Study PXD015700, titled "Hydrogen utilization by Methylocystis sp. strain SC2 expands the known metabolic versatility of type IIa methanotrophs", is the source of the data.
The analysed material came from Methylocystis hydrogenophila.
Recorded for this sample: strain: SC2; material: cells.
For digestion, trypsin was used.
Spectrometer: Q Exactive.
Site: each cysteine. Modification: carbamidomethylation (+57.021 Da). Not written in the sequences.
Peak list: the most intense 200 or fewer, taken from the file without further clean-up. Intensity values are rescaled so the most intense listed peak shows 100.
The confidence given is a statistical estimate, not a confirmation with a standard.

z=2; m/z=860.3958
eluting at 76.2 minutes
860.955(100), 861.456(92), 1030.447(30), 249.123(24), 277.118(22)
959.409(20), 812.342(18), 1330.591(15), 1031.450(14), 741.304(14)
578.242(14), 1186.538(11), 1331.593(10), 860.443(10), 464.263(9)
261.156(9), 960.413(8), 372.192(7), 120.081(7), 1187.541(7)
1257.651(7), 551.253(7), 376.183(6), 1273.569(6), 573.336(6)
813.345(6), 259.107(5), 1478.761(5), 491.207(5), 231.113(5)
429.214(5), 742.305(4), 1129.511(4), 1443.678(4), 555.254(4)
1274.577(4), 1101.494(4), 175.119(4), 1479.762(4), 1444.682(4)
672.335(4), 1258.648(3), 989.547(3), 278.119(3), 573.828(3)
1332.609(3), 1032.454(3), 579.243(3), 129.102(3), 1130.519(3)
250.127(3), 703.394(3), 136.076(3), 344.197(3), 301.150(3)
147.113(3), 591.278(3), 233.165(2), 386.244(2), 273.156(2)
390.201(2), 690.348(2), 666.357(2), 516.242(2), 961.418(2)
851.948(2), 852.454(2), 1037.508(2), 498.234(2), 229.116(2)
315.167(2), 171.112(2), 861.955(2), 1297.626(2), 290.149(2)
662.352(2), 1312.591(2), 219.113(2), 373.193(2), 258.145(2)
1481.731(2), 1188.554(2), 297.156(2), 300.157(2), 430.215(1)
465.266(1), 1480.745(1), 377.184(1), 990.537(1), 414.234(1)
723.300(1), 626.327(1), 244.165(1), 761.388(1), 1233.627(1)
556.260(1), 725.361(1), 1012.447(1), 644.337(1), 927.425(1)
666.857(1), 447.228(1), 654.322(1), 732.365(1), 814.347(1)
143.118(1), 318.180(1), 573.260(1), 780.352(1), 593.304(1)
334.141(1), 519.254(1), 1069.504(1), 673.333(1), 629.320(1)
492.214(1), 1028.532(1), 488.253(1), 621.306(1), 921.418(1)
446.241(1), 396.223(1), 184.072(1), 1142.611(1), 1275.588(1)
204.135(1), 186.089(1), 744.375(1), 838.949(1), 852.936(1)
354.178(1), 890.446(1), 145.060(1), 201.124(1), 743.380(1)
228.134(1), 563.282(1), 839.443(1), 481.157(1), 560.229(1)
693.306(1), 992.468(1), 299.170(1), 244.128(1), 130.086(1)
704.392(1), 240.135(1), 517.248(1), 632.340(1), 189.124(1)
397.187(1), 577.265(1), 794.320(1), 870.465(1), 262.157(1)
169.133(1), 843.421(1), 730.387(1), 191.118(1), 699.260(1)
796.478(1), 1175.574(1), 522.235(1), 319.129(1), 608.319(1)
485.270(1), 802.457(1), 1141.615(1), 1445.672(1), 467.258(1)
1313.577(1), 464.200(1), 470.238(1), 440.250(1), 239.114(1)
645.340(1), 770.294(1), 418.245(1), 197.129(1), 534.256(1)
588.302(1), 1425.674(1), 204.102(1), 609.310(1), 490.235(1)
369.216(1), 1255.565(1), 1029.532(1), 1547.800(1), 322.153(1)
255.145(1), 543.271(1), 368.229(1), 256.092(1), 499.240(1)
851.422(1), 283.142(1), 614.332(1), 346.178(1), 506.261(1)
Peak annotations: 147.11 [y1 +K]; 204.14 [y2 +G]; 261.16 [y3 +G]; 376.18 [y4 +D]; 491.21 [y5 +D]; 578.24 [y6 +S]; 741.30 [y7 +Y]; 812.34 [y8 +A]; 959.41 [y9 +F]; 1030.45 [y10 +A]; 1129.51 [y11 +V]; 1186.54 [y12 +G]; 1273.57 [y13 +S]; 1330.59 [y14 +G]; 1443.68 [y15 +L]; 277.12 [b2 +EF]; 390.20 [b3 +L]; 447.23 [b4 +G]; 534.26 [b5 +S]; 591.28 [b6 +G]; 690.35 [b7 +V]; 761.39 [b8 +A]; 129.10 [y1-H2O]; 130.09 [y1-NH3]; 244.13 [y3-NH3]; 560.23 [y6-H2O]; 723.30 [y7-H2O]; 1012.45 [y10-H2O]; 1255.57 [y13-H2O]; 1312.59 [y14-H2O]; 1425.67 [y15-H2O]; 259.11 [b2-H2O]; 372.19 [b3-H2O]; 429.21 [b4-H2O]; 516.24 [b5-H2O]; 672.34 [b7-H2O]; 890.45 [b9-H2O]; 249.12 [a2]; 506.26 [a5]; 563.28 [a6]; 662.35 [a7]; 143.12 [int LG-CO]; 145.06 [int GS]; 171.11 [int LG]; 191.12 [int AF-CO]; 219.11 [int AF]; 228.13 [int GVA]; 240.14 [int LGS-H2O]; 258.15 [int LGS]; 290.15 [int AFA]; 301.15 [int GSGV]; 315.17 [int LGSG]; 318.18 [int FLG]; 481.16 [int YSDD]; 120.08 [F immonium]; 136.08 [Y immonium]; 250.13 [a2 M+1]; 262.16 [y3 M+1]; 278.12 [b2 M+1]; 373.19 [b3-H2O M+1]; 377.18 [y4 M+1]; 430.22 [b4-H2O M+1]; 492.21 [y5 M+1]; 517.25 [b5-H2O M+1]; 579.24 [y6 M+1]; 673.33 [b7-H2O M+1]; 742.31 [y7 M+1]; 813.35 [y8 M+1]; 814.35 [y8 M+2]; 960.41 [y9 M+1]; 961.42 [y9 M+2]; 1031.45 [y10 M+1]; 1032.45 [y10 M+2]; 1130.52 [y11 M+1]; 1187.54 [y12 M+1]; 1188.55 [y12 M+2]; 1274.58 [y13 M+1]; 1275.59 [y13 M+2]; 1331.59 [y14 M+1]; 1444.68 [y15 M+1]
Best match: EFLGSGVAFAYSDDGGK (near certain, 99%)
Modifications: none; Calculated mass: 1718.7788 Da; Share of listed intensity explained: 50%; Bonds covered: 15 of 16; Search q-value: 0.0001; Precursor neutral mass: 1718.777 Da; Order not shown by the fragments: E1-F2
Probably mixed in: FLEADRPTLVDFAAR (2+), giving 175.12 [y1]; 464.26 [y4]; 732.37 [b6]; 989.55 [y9]; 1257.65 [b11]